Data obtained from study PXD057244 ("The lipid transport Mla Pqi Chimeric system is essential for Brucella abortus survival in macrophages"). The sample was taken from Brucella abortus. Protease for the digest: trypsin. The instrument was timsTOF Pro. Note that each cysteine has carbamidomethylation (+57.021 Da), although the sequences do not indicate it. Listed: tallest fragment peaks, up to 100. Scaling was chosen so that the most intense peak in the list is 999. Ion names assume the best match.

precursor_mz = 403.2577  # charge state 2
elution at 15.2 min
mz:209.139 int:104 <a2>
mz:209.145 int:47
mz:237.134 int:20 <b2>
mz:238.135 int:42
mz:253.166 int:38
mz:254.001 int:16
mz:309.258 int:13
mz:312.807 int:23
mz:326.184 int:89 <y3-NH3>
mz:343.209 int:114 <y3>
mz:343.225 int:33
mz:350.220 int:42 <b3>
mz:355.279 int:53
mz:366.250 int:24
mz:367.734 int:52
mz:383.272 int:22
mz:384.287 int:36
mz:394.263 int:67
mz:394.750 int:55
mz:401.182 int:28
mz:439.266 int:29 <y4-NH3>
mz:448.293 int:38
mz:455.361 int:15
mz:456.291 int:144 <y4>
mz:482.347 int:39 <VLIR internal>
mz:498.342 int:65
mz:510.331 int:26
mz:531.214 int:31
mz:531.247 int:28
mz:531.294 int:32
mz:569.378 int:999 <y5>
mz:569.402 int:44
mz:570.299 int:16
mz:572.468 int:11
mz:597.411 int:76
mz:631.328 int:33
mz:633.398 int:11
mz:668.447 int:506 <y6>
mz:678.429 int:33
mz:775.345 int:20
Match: HVLIRPA 0.99
Calculated monoisotopic mass: 804.4970 Da; Mass error: +4.8 ppm; Bonds covered: 4 of 6; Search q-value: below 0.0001; From protein: Tyrosine--tRNA ligase (tyrS, Q57DI5); Species: Brucella abortus; Measured neutral mass: 804.501 Da; Residues whose order the peaks leave open: R5-A7